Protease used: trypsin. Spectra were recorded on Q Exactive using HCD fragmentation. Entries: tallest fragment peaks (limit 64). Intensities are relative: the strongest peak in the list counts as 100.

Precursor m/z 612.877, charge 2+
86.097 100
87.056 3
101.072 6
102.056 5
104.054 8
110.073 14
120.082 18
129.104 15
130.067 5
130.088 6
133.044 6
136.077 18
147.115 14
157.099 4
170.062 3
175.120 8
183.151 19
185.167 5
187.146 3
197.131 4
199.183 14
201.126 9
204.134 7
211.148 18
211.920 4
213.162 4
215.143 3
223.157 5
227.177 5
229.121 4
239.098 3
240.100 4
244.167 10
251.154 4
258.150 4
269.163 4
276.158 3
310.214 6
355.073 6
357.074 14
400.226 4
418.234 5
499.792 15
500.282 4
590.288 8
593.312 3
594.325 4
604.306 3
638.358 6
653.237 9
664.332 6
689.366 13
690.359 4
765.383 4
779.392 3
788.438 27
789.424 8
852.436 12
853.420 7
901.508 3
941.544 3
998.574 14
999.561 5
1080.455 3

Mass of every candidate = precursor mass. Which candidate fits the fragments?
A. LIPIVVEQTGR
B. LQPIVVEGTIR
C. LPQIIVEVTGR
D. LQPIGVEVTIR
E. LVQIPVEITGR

Best fit: A
Matched b and y ions per candidate: 8 for A, 1 for B, 2 for C, 1 for D and 2 for E.

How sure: 99%
Matched peaks: 86.097 is imm(L/I), 101.072 is imm(Q), 102.056 is imm(E), 175.120 is y1, 199.183 is a2, 227.177 is b2, 310.214 is int. PIV, 499.792 is y9^2, 590.288 is y5, 689.366 is y6, 788.438 is y7, 901.508 is y8, 998.574 is y9